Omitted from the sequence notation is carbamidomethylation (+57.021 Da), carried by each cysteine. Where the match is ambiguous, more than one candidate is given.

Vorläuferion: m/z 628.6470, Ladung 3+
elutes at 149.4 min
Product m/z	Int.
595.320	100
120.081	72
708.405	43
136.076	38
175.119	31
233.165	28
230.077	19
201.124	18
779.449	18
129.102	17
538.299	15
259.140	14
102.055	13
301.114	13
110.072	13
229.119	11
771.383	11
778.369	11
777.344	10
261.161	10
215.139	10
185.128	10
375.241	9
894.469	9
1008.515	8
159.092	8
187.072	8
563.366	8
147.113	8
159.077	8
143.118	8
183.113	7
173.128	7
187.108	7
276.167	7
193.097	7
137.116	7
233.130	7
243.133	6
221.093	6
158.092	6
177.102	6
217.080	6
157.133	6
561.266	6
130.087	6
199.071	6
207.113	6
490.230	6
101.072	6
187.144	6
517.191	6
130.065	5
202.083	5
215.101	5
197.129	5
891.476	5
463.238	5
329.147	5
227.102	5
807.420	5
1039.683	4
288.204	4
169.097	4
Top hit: FINDATDVNDALGYVTR, firm, 99%
Chemical formula: C82H126N22O29 | Intensity explained: 70% | From protein: Collagen alpha-1(VI) chain (COL6A1, P12109) | Precursor neutral mass: 1882.919 Da | Stretches of unproven order: F1-I2, N3-D4, T6-D7, Y14-V15
Marked peaks: 120.081 (immonium F); 136.076 (immonium Y); 157.133 (int(AL-CO)); 158.092 (y1-NH3); 159.077 (int(DA-CO)); 173.128 (int(VT-CO)); 175.119 (y1); 183.113 (int(VT-H2O)); 185.128 (int(AL)); 187.072 (int(DA)); 187.108 (int(DV-CO)); 193.097 (int(GY-CO)); 201.124 (int(VT)); 202.083 (int(ND-CO)); 215.101 (int(DV)); 221.093 (int(GY)); 230.077 (int(ND)); 233.165 (a2); 259.140 (y2-NH3); 261.161 (b2); 276.167 (y2); 301.114 (int(NDA)); 329.147 (int(DVN)); 490.230 (b4); 538.299 (y4); 561.266 (b5); 595.320 (y5); 708.405 (y6); 777.344 (b7); 779.449 (y7); 894.469 (y8); 1008.515 (y9)

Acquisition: Biological source: Homo sapiens. The sample: material: breast tumour tissue (FFPE) spiked with super-SILAC mix. Fragmentation | HCD.